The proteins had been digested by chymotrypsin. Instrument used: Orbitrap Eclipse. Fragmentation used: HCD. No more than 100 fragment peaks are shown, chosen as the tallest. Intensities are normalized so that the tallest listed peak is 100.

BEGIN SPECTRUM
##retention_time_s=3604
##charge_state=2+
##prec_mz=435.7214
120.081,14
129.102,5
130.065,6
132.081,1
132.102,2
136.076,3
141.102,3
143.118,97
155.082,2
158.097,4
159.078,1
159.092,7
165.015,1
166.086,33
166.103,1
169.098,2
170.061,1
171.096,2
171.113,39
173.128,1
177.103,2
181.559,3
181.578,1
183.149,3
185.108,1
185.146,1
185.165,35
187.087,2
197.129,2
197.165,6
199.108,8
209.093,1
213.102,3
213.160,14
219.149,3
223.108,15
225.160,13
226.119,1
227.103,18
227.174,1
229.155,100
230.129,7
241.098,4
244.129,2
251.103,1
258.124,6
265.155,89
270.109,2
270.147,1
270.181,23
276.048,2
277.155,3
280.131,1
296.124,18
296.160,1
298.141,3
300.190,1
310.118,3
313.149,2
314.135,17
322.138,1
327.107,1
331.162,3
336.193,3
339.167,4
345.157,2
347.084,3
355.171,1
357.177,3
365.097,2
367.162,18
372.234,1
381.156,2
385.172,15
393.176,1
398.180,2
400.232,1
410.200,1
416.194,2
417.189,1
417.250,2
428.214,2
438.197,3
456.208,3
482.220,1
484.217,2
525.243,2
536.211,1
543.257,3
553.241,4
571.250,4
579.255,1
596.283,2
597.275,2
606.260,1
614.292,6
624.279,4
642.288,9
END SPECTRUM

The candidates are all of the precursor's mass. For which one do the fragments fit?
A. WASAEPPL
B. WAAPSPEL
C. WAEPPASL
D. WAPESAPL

Candidate D. Matching b and y ions: 6 for A, 2 for B, 3 for C and 8 for D.

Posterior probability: 99%
Peaks accounted for:
132.102  y(1)+
159.092  imm W
229.155  y(2)+
230.129  a(2)+
258.124  b(2)+
300.190  y(3)+
355.171  b(3)+
484.217  b(4)+
543.257  a(5)+
553.241  b(5)-H2O+
571.250  b(5)+
614.292  a(6)+
624.279  b(6)-H2O+
642.288  b(6)+